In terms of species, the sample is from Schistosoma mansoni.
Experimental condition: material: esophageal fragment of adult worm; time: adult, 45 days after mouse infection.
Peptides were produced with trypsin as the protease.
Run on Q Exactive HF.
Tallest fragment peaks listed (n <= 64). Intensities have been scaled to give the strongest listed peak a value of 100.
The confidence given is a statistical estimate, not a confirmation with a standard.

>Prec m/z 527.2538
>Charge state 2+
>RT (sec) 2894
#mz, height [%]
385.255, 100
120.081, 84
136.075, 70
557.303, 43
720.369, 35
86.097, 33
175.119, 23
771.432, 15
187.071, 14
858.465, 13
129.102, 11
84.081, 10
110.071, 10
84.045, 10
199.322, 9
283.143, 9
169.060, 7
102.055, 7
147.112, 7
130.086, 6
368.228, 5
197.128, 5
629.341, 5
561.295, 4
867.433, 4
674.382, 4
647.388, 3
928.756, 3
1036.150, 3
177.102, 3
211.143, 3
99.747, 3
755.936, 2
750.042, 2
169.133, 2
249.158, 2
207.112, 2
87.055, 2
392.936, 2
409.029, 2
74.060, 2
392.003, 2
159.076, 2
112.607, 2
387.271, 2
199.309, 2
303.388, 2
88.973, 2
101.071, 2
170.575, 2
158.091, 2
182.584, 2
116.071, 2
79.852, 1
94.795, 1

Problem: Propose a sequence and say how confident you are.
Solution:
1) EGFYGDPLR (0.99)

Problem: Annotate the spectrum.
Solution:
- 385.26: y3
- 120.08: immonium F
- 136.08: immonium Y
- 557.30: y5
- 720.37: y6
- 86.10: immonium L/I
- 175.12: y1
- 187.07: b2
- 84.05: immonium E-H2O
- 169.06: b2-H2O
- 102.06: a1
- 368.23: y3-NH3
- 867.43: y7
- 211.14: internal PL
- 159.08: a2
- 158.09: y1-NH3
Likely also present: VPSPLESLGR [z=2] - b2 197.13, y5 561.30, y6 674.38, y7 771.43, y8 858.47